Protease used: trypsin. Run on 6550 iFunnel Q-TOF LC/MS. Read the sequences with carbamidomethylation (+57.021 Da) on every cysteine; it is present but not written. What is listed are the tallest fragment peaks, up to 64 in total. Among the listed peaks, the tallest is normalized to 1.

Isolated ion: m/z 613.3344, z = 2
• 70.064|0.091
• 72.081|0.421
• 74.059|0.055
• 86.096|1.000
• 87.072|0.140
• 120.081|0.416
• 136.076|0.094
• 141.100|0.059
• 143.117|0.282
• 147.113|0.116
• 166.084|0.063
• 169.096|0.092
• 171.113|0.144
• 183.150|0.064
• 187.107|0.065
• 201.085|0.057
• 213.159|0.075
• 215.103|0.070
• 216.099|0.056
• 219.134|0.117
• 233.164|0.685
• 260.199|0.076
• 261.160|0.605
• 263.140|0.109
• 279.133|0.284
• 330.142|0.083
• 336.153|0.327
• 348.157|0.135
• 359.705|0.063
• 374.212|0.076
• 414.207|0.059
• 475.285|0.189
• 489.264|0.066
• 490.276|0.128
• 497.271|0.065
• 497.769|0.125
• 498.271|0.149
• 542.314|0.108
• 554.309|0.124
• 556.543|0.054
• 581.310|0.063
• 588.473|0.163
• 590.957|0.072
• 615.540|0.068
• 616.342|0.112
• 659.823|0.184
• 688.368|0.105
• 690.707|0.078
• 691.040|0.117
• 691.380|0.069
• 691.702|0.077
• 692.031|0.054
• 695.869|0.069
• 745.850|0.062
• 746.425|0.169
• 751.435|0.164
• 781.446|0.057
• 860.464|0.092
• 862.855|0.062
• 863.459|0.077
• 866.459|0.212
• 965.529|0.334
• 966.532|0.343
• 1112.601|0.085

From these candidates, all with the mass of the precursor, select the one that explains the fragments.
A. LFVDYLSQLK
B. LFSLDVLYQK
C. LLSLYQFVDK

(A)
Looking at matched b and y ions, we get 8 for A, 4 for B and 2 for C.

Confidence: probable, 90%
What each peak is:
y1	147.113
y2	260.199
y4	475.285
y6	751.435
y7	866.459
y8	965.529
y9	1112.601
b2	261.160
a2	233.164
int VD-CO	187.107
int VD	215.103
int SQ	216.099
V immonium	72.081
L/I immonium	86.096
F immonium	120.081
Y immonium	136.076
y8 isotope	966.532